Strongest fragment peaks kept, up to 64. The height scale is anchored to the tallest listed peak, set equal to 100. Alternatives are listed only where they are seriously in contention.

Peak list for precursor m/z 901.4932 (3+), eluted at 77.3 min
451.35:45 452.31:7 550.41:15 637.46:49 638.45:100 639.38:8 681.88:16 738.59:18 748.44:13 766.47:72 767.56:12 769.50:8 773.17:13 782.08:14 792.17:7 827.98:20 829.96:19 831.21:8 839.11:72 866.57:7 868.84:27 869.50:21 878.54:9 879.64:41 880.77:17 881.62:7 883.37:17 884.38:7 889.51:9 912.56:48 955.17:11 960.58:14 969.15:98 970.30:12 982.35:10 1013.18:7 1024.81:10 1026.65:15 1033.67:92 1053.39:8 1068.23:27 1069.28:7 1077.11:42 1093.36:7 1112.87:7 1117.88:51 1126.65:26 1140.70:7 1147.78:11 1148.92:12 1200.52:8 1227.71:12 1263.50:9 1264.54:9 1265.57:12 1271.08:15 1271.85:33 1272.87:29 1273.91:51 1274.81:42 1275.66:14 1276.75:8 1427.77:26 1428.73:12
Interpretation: (+304.21)-GRPGSGTSGVDSLSNFIESVK(+304.21), probability 0.99
Chemical formula: C104[13C]14H194N28[15N]4O39
Monoisotopic mass: 2701.4532 Da
Intensity explained: 64%
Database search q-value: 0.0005
Source protein: RNA-binding protein 12B (RBM12B, Q8IXT5)
Organism: Homo sapiens
Residues the ladder does not order: G1-R2, P3-D11
Assignments: 638.45 b11^2, 969.15 b17^2, 1033.67 b18^2, 766.47 y4, 839.11 b15^2, 637.46 y3, 912.56 b16^2, 451.35 y1, 1077.11 b19^2, 879.64 y5, 1068.23 b19-H2O^2, 1427.77 y10, 1126.65 b20^2, 829.96 b15-H2O^2, 738.59 b13^2, 880.77 y5 13C, 681.88 b12^2, 550.41 y2, 1026.65 y6, 782.08 b14^2, 773.17 b14-H2O^2, 748.44 y4-H2O, 767.56 y4 13C, 1227.71 y8, 1428.73 y10 13C, 889.51 a7, 452.31 y1 13C, 1140.70 y7, 1093.36 y19^2

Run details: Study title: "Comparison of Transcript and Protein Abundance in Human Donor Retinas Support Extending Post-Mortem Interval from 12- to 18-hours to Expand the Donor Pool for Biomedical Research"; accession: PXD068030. Taxonomy: Homo sapiens. Recorded for this sample: material: retina (macular punch inferior to fovea); mixed in multiplex: post-mortem interval 12 h and 18 h, 7 donors; fraction: high pH fraction 30% acetonitrile. Enzyme: trypsin. The peptide ions were fragmented by CID; the mass spectrometer was Orbitrap Eclipse. Expect fragment mass errors of up to 0.5 m/z.